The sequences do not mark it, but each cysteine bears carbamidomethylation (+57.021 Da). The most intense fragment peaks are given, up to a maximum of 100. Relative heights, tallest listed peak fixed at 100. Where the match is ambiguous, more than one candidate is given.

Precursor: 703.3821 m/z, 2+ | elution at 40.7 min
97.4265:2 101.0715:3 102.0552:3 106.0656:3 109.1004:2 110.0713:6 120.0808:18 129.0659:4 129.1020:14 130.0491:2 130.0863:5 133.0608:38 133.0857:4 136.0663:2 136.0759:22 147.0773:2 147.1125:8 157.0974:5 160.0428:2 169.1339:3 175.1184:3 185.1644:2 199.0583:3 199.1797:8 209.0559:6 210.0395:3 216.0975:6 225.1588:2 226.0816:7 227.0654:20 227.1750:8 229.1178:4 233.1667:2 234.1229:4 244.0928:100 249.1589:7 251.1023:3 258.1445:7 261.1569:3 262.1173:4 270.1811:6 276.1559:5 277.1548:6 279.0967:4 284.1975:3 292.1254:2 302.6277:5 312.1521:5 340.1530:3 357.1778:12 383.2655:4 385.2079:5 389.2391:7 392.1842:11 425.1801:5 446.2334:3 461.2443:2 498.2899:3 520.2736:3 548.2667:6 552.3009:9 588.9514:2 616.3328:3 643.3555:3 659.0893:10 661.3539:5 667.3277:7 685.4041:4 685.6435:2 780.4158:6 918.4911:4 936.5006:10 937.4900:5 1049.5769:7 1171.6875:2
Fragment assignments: 147.1125 y1 +K, 276.1559 y2 +E, 389.2391 y3 +L, 552.3009 y4 +Y, 667.3277 y5 +D, 780.4158 y6 +L, 936.5006 y8 +GV, 1049.5769 y9 +L, 244.0928 b2 +DQ, 357.1778 b3 +I, 129.1020 y1-H2O, 130.0863 y1-NH3, 258.1445 y2-H2O, 918.4911 y8-H2O, 226.0816 b2-H2O, 227.0654 b2-NH3, 340.1530 b3-NH3, 216.0975 a2, 157.0974 GV internal, 199.1797 IL-CO internal, 227.1750 IL internal, 229.1178 LD internal, 249.1589 YL-CO internal, 251.1023 DY-CO internal, 270.1811 LGV internal, 277.1548 YL internal, 279.0967 DY internal, 284.1975 ILG internal, 383.2655 ILGV internal, 385.2079 GVLD internal, 392.1842 LDY internal, 101.0715 Imm-Q, 102.0552 Imm-E, 136.0759 Imm-Y
Interpretation: DQILGVLDYLEK - near certain
Mass error: -0.3 ppm
Backbone bonds with an ion: 9 of 11
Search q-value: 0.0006
From protein: histone acetyltransferase (PF3D7_0823300, Q8IB67)
Precursor neutral mass: 1404.750 Da
Order not shown by the fragments: D1-Q2, G5-V6

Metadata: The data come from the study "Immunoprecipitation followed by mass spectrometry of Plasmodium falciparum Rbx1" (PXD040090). Species of origin: Plasmodium falciparum 3D7. The sample: genotype: episomal PfRbx1-myc expression; treatment: Myc-Trap immunoprecipitation; extract: anti-Myc immunoprecipitate eluate. Proteolysis was carried out with trypsin. Instrument: Q Exactive HF, HCD.